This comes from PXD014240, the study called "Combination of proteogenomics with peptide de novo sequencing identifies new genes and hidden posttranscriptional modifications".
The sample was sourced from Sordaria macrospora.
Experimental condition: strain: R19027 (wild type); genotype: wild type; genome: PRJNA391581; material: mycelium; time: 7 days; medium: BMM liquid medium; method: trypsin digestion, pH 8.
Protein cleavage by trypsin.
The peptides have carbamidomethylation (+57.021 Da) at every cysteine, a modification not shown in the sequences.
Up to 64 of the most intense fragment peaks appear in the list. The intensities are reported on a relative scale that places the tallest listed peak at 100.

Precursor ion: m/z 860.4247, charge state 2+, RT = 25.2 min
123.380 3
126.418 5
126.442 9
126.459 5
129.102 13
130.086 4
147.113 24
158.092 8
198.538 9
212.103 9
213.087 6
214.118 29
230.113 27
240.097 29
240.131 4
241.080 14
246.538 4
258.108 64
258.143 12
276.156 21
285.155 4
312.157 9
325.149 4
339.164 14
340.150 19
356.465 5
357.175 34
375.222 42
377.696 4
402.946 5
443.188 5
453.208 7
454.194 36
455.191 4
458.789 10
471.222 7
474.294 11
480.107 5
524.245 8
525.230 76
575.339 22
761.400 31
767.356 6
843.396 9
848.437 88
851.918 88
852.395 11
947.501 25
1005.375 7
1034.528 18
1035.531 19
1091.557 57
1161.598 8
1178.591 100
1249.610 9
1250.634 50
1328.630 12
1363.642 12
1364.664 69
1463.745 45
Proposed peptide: QEVNASGSVSGETVVEK (confidence 0.99)
Bond coverage: 14 of 16; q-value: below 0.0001; Protein: Fe2OG dioxygenase domain-containing protein (SMACR_07642, A0A8S9A0T8); Location: 1112-1128; Species: Sordaria macrospora
Fragment assignments: 129.102 y1-18 | 130.086 y1-17 | 147.113 y1 | 214.118 VN internal | 230.113 a2 | 240.097 b2-18 | 241.080 b2-17 | 258.108 b2 | 258.143 y2-18 | 276.156 y2 | 285.155 VNA internal | 339.164 b3-18 | 340.150 b3-17 | 357.175 b3 | 375.222 y3 | 453.208 b4-18 | 454.194 b4-17 | 471.222 b4 | 474.294 y4 | 524.245 b5-18 | 525.230 b5-17 | 575.339 y5 | 761.400 y7 | 848.437 y8 | 851.918 precursor-17(2+) | 947.501 y9 | 1034.528 y10 | 1035.531 y10 M+1 | 1091.557 y11 | 1178.591 y12 | 1249.610 y13